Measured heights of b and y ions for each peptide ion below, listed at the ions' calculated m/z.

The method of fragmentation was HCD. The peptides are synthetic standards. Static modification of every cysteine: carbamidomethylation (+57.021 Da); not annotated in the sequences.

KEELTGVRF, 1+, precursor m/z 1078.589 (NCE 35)
258.145 191 b2
322.187 182 y2
387.187 166 b3
421.256 79 y3
478.277 223 y4
500.271 272 b4
579.325 167 y5
601.319 200 b5
658.341 165 b6
692.409 944 y6
757.409 367 b7
821.452 999 y7
913.510 553 b8
950.494 69 y8

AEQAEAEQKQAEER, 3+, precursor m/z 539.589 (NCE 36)
175.119 261 y1
201.087 999 b2
304.162 548 y2
329.146 347 b3
380.701 102 y6++
400.183 55 b4
433.204 218 y3
444.730 96 y7++
504.241 571 y4
509.252 55 y8++
529.225 50 b5
544.770 492 y9++
609.291 278 y10++
632.300 831 y5
644.810 559 y11++
657.302 14 b12++
708.839 141 y12++
760.395 569 y6
773.361 17 y13++
888.453 434 y7
1017.496 299 y8
1088.533 269 y9
1217.576 139 y10
1288.613 21 y11

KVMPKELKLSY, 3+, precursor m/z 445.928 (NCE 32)
182.081 999 y1
228.171 55 b2
269.113 517 y2
292.683 18 b5++
359.211 227 b3
382.197 63 y3
440.761 138 y7++
456.264 82 b4
477.794 39 b8++
489.287 818 y8++
510.292 308 y4
534.336 22 b9++
554.807 218 y9++
577.852 30 b10++
584.359 45 b5
604.341 77 y10++
623.376 292 y5
713.401 29 b6
752.419 276 y6
826.486 51 b7
880.514 129 y7
977.567 220 y8

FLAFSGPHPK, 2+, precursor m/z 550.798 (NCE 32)
147.113 71 y1
244.166 150 y2
261.160 438 b2
332.197 136 b3
381.224 23 y3
385.203 25 y7++
420.722 47 y8++
477.264 37 y9++
478.277 47 y4
535.299 116 y5
622.331 350 y6
769.399 383 y7
840.436 999 y8
857.430 37 b8
953.520 92 y9

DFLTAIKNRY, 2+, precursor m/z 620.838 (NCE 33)
182.081 192 y1
263.103 653 b2
338.182 30 y2
347.206 46 y5++
376.187 155 b3
382.724 69 y6++
433.248 338 y7++
452.225 134 y3
477.234 91 b4
489.790 270 y8++
548.271 44 b5
563.324 125 y9++
580.320 408 y4
693.404 447 y5
764.441 658 y6
865.489 999 y7
978.573 258 y8

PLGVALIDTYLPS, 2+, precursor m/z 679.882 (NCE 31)
203.103 999 y2
211.144 18 b2
268.166 17 b3
316.187 37 y3
367.234 43 b4
438.271 61 b5
551.355 129 b6
664.439 78 b7
779.466 59 b8
880.514 60 b9
1043.577 78 b10
1156.661 23 b11

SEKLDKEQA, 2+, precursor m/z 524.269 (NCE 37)
217.082 879 b2
218.114 324 y2
345.177 450 b3
416.232 565 y7++
458.261 566 b4
475.251 373 y4
479.746 233 b8++
573.288 580 b5
590.278 853 y5
703.362 999 y6
830.425 295 b7
831.457 771 y7

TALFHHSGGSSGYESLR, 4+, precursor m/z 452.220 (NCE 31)
173.092 291 b2
175.119 391 y1
188.121 29 y3++
286.176 97 b3
288.203 159 y2
334.174 25 y5++
354.185 13 b6++
375.235 911 y3
406.201 8 y7++
426.212 16 b8++
454.722 79 b9++
498.238 93 b10++
504.278 999 y4
541.754 41 b11++
570.265 148 b12++
651.797 13 b13++
667.341 84 y5
707.362 26 b6
724.362 42 y6
794.394 18 b7
811.394 11 y7
851.416 8 b8
908.437 49 b9
995.469 13 b10
1139.523 61 b12

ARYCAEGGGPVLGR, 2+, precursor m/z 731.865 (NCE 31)
175.119 421 y1
228.146 284 b2
232.140 229 y2
328.198 241 y7++
345.224 147 y3
391.209 102 b3
461.695 101 b9++
510.222 173 b10++
536.764 32 y11++
541.346 103 y5
551.240 77 b4
559.756 80 b11++
598.367 117 y6
616.298 65 b12++
618.296 39 y12++
622.277 76 b5
655.389 157 y7
696.346 98 y13++
712.410 999 y8
751.319 503 b6
841.453 428 y9
865.362 86 b8
912.490 444 y10
922.384 511 b9
1019.436 32 b10
1072.520 320 y11
1118.505 499 b11
1231.589 187 b12
1235.584 564 y12
1288.610 247 b13

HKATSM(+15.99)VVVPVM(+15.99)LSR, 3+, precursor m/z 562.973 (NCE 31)
175.119 46 y1
262.151 14 y2
266.161 17 b2
311.173 7 y5++
336.660 127 b6++
337.198 9 b3
359.699 419 y6++
375.235 20 y3
386.195 644 b7++
409.234 84 y7++
435.729 457 b8++
438.246 17 b4
485.263 60 b9++
522.270 62 y4
525.278 16 b5
621.339 52 y5
672.313 67 b6
718.392 999 y6
771.382 183 b7
817.460 315 y7
870.450 147 b8
916.528 91 y8
969.519 65 b9
1015.597 13 y9

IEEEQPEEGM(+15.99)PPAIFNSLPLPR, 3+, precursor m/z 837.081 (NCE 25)
175.119 42 y1
272.172 56 y2
372.177 56 b3
482.309 260 y4
629.278 221 b5
661.385 999 y12++
682.425 41 y6
796.468 63 y7
827.935 191 y15++
940.982 274 y17++
943.536 290 y8
1041.437 50 b9
1056.620 102 y9
1188.473 247 b10
1224.710 71 y11
1321.763 215 y12

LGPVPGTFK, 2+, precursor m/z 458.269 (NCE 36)
147.113 43 y1
171.113 57 b2
268.166 27 b3
275.155 62 y5++
294.181 119 y2
324.689 2 y6++
367.234 2 b4
373.216 10 y7++
395.229 63 y3
401.727 1 y8++
452.250 78 y4
549.303 999 y5
648.372 55 y6
745.424 19 y7
802.446 51 y8

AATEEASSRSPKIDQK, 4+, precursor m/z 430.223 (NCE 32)
143.081 460 b2
147.113 237 y1
244.129 36 b3
252.145 18 y4++
275.171 516 y2
364.719 17 y6++
373.172 26 b4
382.547 24 y10+++
390.198 277 y3
406.226 43 y11+++
443.565 56 b13+++
449.241 62 y12+++
481.907 16 b14+++
492.255 50 y13+++
503.282 139 y4
525.937 135 y14+++
529.801 59 y9++
549.616 39 y15+++
573.317 318 y10++
608.836 609 y11++
631.377 26 y5
664.844 319 b13++
673.357 999 y12++
728.430 42 y6
737.878 436 y13++
788.402 62 y14++
815.462 19 y7